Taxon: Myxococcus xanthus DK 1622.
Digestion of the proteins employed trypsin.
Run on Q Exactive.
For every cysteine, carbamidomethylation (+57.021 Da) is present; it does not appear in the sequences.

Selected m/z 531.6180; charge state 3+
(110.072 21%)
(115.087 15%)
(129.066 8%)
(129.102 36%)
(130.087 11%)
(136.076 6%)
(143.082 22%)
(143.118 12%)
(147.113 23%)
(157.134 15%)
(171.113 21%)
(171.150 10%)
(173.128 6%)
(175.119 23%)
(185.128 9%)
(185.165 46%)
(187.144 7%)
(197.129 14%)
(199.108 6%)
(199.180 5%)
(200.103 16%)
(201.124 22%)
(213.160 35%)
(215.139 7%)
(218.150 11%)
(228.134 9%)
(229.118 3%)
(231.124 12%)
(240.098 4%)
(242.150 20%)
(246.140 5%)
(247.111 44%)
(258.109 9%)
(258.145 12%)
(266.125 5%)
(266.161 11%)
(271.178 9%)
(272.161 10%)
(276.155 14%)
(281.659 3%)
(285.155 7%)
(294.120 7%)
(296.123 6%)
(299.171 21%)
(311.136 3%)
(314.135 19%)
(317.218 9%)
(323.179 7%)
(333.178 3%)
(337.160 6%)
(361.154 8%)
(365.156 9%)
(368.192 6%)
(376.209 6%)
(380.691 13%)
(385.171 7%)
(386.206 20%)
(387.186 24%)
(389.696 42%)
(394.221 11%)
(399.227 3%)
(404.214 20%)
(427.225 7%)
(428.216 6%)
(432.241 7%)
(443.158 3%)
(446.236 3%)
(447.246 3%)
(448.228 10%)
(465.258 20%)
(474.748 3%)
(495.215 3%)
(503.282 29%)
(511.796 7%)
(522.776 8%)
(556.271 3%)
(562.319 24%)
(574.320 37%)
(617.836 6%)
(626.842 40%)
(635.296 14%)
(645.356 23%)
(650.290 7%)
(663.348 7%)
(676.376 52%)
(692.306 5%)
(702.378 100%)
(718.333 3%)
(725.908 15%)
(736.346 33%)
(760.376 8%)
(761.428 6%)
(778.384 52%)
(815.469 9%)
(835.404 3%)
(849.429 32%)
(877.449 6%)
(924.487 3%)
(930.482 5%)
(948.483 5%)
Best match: KHQAPTDIGAAVQEK (99%)
Mods: none; Molecular formula: C68H113N21O23; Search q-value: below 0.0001; Protein match: GST N-terminal domain-containing protein (MXAN_6790, Q1CXG6); Position in protein: 162-176
Ion assignments: 110.072 = H immonium | 115.087 = AA-CO internal | 129.066 = GA internal | 129.102 = y1-H2O | 130.087 = y1-NH3 | 143.082 = AA internal | 143.118 = IG-CO internal | 147.113 = y1 | 171.113 = IG internal | 199.108 = PT internal | 200.103 = QA internal | 201.124 = DI-CO internal | 228.134 = VQ internal | 229.118 = DI internal | 240.098 = QE-H2O internal | 242.150 = IGA internal | 258.109 = QE internal | 258.145 = y2-H2O | 266.125 = HQ internal | 266.161 = b2 | 276.155 = y2 | 281.659 = b5^2 | 296.123 = PTD-H2O internal | 299.171 = AVQ internal | 314.135 = PTD internal | 323.179 = y6^2 | 337.160 = HQA internal | 376.209 = b3-H2O | 380.691 = b7-H2O^2 | 385.171 = APTD internal | 386.206 = y3-H2O | 387.186 = y3-NH3 | 389.696 = b7^2 | 394.221 = b3 | 399.227 = y8-H2O^2 | 404.214 = y3 | 428.216 = AVQE internal | 446.236 = b8^2 | 447.246 = b4-H2O | 448.228 = b4-NH3 | 465.258 = b4 | 474.748 = b9^2 | 503.282 = y4 | 574.320 = y5 | 645.356 = y6 | 702.378 = y7 | 760.376 = b7-H2O | 778.384 = b7 | 815.469 = y8 | 930.482 = y9 | 948.483 = b9